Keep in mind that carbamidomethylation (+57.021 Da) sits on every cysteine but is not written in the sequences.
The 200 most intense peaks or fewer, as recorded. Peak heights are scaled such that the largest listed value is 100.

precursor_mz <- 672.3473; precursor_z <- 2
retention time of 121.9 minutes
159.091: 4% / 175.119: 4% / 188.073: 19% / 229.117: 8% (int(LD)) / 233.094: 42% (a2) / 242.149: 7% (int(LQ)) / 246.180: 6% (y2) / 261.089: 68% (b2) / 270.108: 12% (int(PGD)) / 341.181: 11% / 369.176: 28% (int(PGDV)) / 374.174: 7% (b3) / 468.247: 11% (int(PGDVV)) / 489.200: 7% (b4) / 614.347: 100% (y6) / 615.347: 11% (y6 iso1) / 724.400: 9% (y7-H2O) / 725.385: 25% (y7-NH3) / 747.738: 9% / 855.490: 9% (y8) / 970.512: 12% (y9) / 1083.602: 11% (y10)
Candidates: {"MELDLQPGDVVK": "strong"}
Monoisotopic mass: 1342.6803 Da
Error: -0.2 ppm
Intensity explained: 89%
Bonds covered: 5 of 11
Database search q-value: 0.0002
Order not shown by the fragments: M1-E2, L5-Q6, P7-V10, V11-K12

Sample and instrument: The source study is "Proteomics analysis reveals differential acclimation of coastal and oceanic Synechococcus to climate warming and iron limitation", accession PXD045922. Cells filtered onto 0.2 µm filters, proteins extracted in HEPES buffer and digested with trypsin on magnetic beads; nano reverse-phase C18 LC with 220 min gradient on Q Exactive, data-dependent top-15 MS/MS; spectral counting. Proteolysis was carried out with trypsin. The peptides were measured on Q Exactive.